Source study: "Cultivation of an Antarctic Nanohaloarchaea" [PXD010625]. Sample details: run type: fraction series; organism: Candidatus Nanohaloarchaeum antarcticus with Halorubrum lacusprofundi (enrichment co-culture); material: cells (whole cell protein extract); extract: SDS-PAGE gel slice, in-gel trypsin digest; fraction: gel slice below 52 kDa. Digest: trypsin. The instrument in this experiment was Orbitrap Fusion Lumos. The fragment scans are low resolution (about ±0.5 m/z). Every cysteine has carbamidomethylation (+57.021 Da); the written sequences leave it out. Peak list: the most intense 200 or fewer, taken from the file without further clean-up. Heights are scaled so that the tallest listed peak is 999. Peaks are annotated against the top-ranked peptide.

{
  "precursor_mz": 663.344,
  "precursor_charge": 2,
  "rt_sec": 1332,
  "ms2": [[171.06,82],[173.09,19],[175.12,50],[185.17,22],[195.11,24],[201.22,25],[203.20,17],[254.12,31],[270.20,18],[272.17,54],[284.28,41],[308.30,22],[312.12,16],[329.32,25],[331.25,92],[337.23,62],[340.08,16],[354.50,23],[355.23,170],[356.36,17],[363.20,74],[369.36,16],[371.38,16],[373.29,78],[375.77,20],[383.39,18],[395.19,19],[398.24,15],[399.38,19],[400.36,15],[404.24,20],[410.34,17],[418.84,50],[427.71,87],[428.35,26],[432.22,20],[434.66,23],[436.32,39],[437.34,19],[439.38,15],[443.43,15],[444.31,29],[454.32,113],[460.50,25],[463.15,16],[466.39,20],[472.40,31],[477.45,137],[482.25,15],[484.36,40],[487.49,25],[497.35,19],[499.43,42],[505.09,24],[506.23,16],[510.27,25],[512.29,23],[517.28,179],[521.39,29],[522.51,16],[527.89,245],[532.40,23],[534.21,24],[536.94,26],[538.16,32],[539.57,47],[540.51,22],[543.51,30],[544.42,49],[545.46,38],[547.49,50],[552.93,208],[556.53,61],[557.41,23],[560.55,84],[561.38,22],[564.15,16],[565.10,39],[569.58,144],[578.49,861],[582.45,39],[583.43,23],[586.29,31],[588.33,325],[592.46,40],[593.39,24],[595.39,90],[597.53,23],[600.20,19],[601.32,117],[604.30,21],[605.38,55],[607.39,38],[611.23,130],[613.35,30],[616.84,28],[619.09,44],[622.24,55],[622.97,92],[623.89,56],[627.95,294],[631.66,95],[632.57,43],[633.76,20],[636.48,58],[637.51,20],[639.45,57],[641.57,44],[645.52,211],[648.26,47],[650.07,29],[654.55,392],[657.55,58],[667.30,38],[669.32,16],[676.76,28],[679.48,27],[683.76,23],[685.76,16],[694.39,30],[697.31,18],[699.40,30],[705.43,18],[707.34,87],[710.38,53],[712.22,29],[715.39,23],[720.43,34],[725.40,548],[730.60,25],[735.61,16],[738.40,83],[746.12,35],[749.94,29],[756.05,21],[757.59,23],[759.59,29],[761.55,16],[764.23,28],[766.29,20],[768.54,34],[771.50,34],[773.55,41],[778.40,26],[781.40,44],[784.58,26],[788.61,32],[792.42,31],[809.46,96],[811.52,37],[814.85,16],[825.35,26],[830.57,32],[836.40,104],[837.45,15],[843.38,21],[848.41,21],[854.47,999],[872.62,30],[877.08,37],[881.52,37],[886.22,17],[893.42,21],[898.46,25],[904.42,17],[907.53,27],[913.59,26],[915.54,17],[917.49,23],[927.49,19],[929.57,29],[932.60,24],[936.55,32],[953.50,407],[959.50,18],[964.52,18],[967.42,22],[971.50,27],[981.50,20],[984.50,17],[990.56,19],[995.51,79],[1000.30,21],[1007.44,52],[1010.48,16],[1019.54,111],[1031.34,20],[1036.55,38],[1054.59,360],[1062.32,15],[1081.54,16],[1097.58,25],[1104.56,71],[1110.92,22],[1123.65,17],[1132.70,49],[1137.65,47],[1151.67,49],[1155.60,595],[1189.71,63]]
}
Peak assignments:
854.47  y_8
578.49  y_11²⁺
1155.60  y_11
725.40  y_7
953.50  y_9
654.55  precursor-H2O²⁺
1054.59  y_10
588.33  y_6
627.95  y_12²⁺
527.89  y_10²⁺
517.28  y_5
355.23  b_4-H2O
477.45  y_9²⁺
601.32  b_6
454.32  b_5-H2O
836.40  y_8-H2O
809.46  b_8
331.25  y_3
707.34  y_7-H2O
427.71  y_8²⁺
738.40  b_7
171.06  b_2
995.51  b_10
373.29  b_4
272.17  b_3
175.12  y_1
1151.67  b_12
1036.55  y_10-H2O
720.43  b_7-H2O
472.40  b_5
444.31  a_5
848.41  b_9-H2O
356.36  b_4-H2O+i
Sequences that fit:
1) AVTTVEHAGEGVR (secure, 99%)
Modified residues: none; Elemental formula: C55H92N18O20; Intensity explained: 55%; Cleavages seen: 10 of 12; Measured neutral mass: 1324.673 Da; Residues whose order the peaks leave open: G9-E10, G11-V12